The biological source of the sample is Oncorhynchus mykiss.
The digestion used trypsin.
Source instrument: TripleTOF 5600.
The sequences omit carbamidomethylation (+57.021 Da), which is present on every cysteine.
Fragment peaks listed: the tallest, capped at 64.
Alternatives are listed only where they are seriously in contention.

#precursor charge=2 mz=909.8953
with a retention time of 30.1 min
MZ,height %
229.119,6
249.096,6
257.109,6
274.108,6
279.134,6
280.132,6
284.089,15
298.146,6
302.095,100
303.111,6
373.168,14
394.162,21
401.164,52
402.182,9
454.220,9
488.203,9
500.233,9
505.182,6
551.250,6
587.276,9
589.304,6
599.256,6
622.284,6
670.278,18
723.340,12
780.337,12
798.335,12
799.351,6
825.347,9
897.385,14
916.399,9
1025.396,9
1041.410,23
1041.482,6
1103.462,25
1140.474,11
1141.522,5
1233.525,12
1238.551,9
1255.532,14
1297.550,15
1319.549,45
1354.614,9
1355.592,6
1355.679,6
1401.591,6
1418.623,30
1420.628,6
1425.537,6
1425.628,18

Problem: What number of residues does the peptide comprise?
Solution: 16 residues in total.

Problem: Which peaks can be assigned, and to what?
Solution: 279.13: y2, 394.16: y3, 1103.46: y9, 1319.55: y11, 1418.62: y12, 302.10: b3, 401.16: b4, 500.23: b5, 587.28: b6, 1297.55: b12, 1425.63: b13, 723.34: y6-CH4SO, 897.39: y7-H2O, 1354.61: y12-CH4SO, 1401.59: y12-NH3, 284.09: b3-H2O, 274.11: a3, 373.17: a4, 229.12: internal EV

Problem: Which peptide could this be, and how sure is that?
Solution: DGEVVSESTQHQQDIM(+15.99)
Match probability: 0.99

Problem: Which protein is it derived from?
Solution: IF rod domain-containing protein (A0A8K9V9S7), residues 470 to 485; number of other genes with the same peptide: 5.

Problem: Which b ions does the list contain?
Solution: b3, b4, b5, b6, b12 and b13.

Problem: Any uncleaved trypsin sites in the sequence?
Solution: The peptide contains none.

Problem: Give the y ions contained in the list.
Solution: y2, y3, y9, y11 and y12.